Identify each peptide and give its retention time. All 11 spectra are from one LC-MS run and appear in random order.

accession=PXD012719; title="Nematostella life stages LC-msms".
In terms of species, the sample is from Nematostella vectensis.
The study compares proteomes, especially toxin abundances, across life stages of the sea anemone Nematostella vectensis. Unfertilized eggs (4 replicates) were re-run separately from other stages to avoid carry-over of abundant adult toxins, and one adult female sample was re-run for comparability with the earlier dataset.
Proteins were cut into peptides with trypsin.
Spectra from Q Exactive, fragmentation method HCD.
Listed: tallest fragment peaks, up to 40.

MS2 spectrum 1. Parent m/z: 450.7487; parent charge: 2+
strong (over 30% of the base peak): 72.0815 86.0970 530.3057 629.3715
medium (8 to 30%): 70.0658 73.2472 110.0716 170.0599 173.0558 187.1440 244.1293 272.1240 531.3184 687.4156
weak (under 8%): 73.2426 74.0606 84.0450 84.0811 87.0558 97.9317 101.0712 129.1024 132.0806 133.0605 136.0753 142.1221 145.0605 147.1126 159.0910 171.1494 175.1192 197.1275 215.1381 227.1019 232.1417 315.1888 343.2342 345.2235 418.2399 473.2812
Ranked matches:
1. DGVVGQLGR - very strong
Identified fragments: 175.1192 [y1], 232.1417 [y2], 345.2235 [y3], 473.2812 [y4], 530.3057 [y5], 629.3715 [y6], 315.1888 [y6(2+)], 173.0558 [b2], 272.1240 [b3], 145.0605 [a2], 244.1293 [a3], 72.0815 [Imm-V], 84.0450 [Imm-Q-NH3], 86.0970 [Imm-L/I], 101.0712 [Imm-Q]
Retention time: 56.3 min

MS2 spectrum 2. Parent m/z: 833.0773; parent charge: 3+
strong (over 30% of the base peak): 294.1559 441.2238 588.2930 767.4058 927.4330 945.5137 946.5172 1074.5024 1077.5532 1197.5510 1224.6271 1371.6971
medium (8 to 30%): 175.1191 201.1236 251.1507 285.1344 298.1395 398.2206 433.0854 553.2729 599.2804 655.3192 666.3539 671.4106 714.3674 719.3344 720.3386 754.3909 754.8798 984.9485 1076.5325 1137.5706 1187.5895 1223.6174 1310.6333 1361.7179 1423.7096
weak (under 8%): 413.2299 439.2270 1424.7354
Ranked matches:
1. IADAFHVNVDDILFC[+57.0215]TLNTYR - very strong
Identified fragments: 175.1191 [y1], 439.2270 [y3], 553.2729 [y4], 666.3539 [y5], 767.4058 [y6], 927.4330 [y7], 1074.5024 [y8], 1187.5895 [y9], 655.3192 [b6], 754.3909 [b7], 1197.5510 [b11], 599.2804 [b11(2+)], 1310.6333 [b12], 1423.7096 [b13]
Retention time: 138.8 min

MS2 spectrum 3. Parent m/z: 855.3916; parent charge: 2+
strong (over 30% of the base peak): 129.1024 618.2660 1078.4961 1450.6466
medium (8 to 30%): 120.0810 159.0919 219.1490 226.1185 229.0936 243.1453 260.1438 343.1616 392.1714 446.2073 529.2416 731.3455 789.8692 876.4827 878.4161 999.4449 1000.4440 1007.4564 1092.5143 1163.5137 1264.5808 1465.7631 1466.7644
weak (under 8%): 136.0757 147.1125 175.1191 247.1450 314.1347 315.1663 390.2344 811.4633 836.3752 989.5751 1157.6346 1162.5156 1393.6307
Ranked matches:
1. MKGEWAEFLPEC[+57.0215]GR - very strong
Identified fragments: 175.1191 [y1], 392.1714 [y3], 618.2660 [y5], 731.3455 [y6], 878.4161 [y7], 1007.4564 [y8], 1078.4961 [y9], 1264.5808 [y10], 1393.6307 [y11], 1450.6466 [y12], 789.8692 [y13(2+)], 260.1438 [b2], 446.2073 [b4], 1092.5143 [b9], 315.1663 [internal KGE], 120.0810 [Imm-F], 159.0919 [Imm-W]
Retention time: 89.2 min

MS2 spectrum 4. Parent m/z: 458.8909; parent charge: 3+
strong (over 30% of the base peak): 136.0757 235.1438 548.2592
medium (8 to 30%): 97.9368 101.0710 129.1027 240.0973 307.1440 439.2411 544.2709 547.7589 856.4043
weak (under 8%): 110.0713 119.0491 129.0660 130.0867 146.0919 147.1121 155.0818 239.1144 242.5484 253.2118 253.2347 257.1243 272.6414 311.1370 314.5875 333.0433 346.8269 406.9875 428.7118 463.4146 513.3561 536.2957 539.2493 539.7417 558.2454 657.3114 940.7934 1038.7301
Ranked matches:
1. YVQQAQVNHC[+57.0215]K - very strong
Identified fragments: 147.1121 [y1], 307.1440 [y2], 558.2454 [y4], 657.3114 [y5], 856.4043 [y7], 428.7118 [y7(2+)], 129.1027 [y1-H2O], 130.0867 [y1-NH3], 548.2592 [y9-NH3(2+)], 235.1438 [a2], 257.1243 [internal QQ], 101.0710 [Imm-Q], 110.0713 [Imm-H], 136.0757 [Imm-Y]
Retention time: 43.6 min

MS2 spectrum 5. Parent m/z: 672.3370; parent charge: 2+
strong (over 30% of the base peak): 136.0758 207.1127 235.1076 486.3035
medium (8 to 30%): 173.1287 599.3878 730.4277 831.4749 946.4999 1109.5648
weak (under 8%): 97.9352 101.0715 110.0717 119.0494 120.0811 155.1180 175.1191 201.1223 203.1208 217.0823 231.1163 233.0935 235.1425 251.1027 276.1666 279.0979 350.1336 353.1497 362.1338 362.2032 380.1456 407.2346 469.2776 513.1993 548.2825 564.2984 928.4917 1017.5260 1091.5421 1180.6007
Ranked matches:
1. YAYDTMLPITR - very strong
Identified fragments: 175.1191 [y1], 276.1666 [y2], 486.3035 [y4], 599.3878 [y5], 730.4277 [y6], 831.4749 [y7], 946.4999 [y8], 1109.5648 [y9], 1180.6007 [y10], 235.1076 [b2], 513.1993 [b4], 469.2776 [y4-NH3], 407.2346 [y7-H2O(2+)], 928.4917 [y8-H2O], 207.1127 [a2], 217.0823 [internal DT], 233.0935 [internal TM], 251.1027 [internal YD-CO], 279.0979 [internal YD], 350.1336 [internal AYD], 362.1338 [internal YDT-H2O], 380.1456 [internal YDT], 136.0758 [Imm-Y]
Retention time: 92.8 min

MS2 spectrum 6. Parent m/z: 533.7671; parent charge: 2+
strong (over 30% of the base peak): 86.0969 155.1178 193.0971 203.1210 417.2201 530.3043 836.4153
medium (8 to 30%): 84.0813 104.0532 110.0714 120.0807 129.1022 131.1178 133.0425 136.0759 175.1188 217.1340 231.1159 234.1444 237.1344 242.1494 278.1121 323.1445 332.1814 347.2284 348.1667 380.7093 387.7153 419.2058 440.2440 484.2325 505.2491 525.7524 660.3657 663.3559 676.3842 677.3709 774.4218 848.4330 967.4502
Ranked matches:
1. VMC[+57.0215]DTLLSK - very strong
Identified fragments: 234.1444 [y2], 347.2284 [y3], 676.3842 [y6], 836.4153 [y7], 967.4502 [y8], 484.2325 [y8(2+)], 231.1159 [b2], 129.1022 [y1-H2O], 203.1210 [a2], 84.0813 [Imm-K-NH3], 86.0969 [Imm-L/I], 104.0532 [Imm-M], 133.0425 [Imm-C(cam)]
Retention time: 62.4 min

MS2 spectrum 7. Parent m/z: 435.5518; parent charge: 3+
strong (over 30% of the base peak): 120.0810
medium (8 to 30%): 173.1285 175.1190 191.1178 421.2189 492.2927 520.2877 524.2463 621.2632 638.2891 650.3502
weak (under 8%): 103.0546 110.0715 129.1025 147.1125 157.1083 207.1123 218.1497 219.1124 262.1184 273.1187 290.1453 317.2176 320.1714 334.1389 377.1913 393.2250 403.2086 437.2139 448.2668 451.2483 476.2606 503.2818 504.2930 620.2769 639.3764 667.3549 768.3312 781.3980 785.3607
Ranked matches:
1. RYTVFNSFDR - very strong
Identified fragments: 175.1190 [y1], 290.1453 [y2], 437.2139 [y3], 219.1124 [y3(2+)], 524.2463 [y4], 638.2891 [y5], 785.3607 [y6], 320.1714 [b2], 421.2189 [b3], 520.2877 [b4], 667.3549 [b5], 781.3980 [b6], 157.1083 [y1-H2O], 273.1187 [y2-NH3], 620.2769 [y5-H2O], 621.2632 [y5-NH3], 768.3312 [y6-NH3], 403.2086 [b3-H2O], 393.2250 [a3], 492.2927 [a4], 262.1184 [internal FN], 120.0810 [Imm-F]
Retention time: 65.7 min

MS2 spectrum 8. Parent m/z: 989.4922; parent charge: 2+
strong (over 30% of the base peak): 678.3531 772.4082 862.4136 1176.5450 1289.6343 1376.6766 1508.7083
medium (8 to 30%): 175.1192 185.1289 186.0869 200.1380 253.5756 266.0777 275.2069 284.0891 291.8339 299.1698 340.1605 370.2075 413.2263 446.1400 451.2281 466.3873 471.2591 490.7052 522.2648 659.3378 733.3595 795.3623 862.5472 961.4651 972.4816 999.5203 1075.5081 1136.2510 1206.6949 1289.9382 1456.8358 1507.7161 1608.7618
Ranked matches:
1. IANATMSITNVENANASTR - strong
Identified fragments: 175.1192 [y1], 733.3595 [y7], 862.4136 [y8], 961.4651 [y9], 1075.5081 [y10], 1176.5450 [y11], 1289.6343 [y12], 1376.6766 [y13], 1507.7161 [y14], 1608.7618 [y15], 185.1289 [b2], 299.1698 [b3], 370.2075 [b4], 471.2591 [b5], 186.0869 [internal AN], 1508.7083 [y14+i]
Retention time: 74.3 min

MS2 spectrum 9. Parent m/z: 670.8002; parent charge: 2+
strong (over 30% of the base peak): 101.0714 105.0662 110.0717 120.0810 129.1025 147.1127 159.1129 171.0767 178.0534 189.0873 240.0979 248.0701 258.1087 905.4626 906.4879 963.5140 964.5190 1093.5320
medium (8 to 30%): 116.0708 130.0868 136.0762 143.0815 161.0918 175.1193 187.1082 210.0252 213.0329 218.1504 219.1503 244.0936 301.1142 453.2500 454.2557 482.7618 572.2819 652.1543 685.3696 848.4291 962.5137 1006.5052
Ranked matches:
1. SC[+57.0215]STGYLYAYR - very strong
Identified fragments: 175.1193 [y1], 572.2819 [y4], 685.3696 [y5], 848.4291 [y6], 905.4626 [y7], 1006.5052 [y8], 1093.5320 [y9], 248.0701 [b2], 136.0762 [Imm-Y]
Retention time: 69.1 min

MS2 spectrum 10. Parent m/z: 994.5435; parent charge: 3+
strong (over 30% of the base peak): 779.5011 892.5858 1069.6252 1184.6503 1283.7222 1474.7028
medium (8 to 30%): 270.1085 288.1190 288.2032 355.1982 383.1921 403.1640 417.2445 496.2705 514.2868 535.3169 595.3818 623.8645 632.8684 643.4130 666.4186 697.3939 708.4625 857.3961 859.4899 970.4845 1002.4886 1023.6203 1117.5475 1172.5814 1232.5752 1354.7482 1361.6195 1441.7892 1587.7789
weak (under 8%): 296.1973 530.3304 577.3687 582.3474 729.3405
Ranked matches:
1. IPVVSVIAIMGTTEESAVDPLTDILELR - very strong
Identified fragments: 288.2032 [y2], 417.2445 [y3], 530.3304 [y4], 643.4130 [y5], 859.4899 [y7], 1069.6252 [y9], 535.3169 [y9(2+)], 1184.6503 [y10], 1283.7222 [y11], 1354.7482 [y12], 1441.7892 [y13], 595.3818 [b6], 708.4625 [b7], 779.5011 [b8], 892.5858 [b9], 1023.6203 [b10], 577.3687 [b6-H2O], 270.1085 [internal ESA-H2O], 288.1190 [internal ESA], 296.1973 [internal PVV], 383.1921 [internal AVDP]
Retention time: 173.0 min

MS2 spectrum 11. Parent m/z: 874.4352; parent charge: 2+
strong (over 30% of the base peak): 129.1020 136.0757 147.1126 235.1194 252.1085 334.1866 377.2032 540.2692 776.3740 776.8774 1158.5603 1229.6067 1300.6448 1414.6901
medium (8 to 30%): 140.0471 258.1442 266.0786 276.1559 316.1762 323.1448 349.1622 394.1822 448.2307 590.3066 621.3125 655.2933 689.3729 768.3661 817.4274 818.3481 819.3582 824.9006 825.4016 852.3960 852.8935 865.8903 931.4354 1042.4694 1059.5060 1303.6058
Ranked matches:
1. VPHNAAVQIYDYTEK - very strong
Identified fragments: 147.1126 [y1], 276.1559 [y2], 377.2032 [y3], 540.2692 [y4], 655.2933 [y5], 818.3481 [y6], 931.4354 [y7], 1059.5060 [y8], 1158.5603 [y9], 1229.6067 [y10], 1300.6448 [y11], 1414.6901 [y12], 776.3740 [y13(2+)], 824.9006 [y14(2+)], 334.1866 [b3], 448.2307 [b4], 590.3066 [b6], 689.3729 [b7], 817.4274 [b8], 129.1020 [y1-H2O], 258.1442 [y2-H2O], 1042.4694 [y8-NH3], 316.1762 [b3-H2O], 235.1194 [internal PH], 252.1085 [internal HN], 323.1448 [internal HNA], 349.1622 [internal PHN], 394.1822 [internal HNAA], 136.0757 [Imm-Y], 776.8774 [y13(2+)+i]
Retention time: 67.2 min